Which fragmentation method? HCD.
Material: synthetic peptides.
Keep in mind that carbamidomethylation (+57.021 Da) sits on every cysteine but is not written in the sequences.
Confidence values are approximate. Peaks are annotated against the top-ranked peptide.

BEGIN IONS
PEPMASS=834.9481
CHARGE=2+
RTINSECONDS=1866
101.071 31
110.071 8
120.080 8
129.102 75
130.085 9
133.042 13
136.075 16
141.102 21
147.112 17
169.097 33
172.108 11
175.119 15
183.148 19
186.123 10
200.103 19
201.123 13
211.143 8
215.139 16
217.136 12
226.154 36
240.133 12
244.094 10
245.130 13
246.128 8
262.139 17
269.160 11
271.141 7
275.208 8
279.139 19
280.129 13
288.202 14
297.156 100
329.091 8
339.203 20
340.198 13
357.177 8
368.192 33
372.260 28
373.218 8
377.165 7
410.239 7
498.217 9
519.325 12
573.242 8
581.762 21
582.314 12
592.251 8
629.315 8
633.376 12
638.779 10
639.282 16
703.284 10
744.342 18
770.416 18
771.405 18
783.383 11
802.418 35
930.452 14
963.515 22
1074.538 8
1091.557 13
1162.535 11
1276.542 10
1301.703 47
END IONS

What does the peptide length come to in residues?
Number of residues: 15.

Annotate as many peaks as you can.
147.112,y1 +K
275.208,y2 +K
372.260,y3 +P
519.325,y4 +F
633.376,y5 +N
963.515,y8 +GCL
1091.557,y9 +Q
1301.703,y11 +PI
169.097,b2 +PA
297.156,b3 +Q
368.192,b4 +A
129.102,y1-H2O
130.085,y1-NH3
1074.538,y9-NH3
280.129,b3-NH3
141.102,a2
269.160,a3
340.198,a4
271.141,internal AQA
339.203,internal PIQ
410.239,internal QAPI
101.071,immonium Q
120.080,immonium F
133.042,immonium C(cam)

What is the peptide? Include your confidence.
1. PAQAPIQGCLNFPKK, probability 99%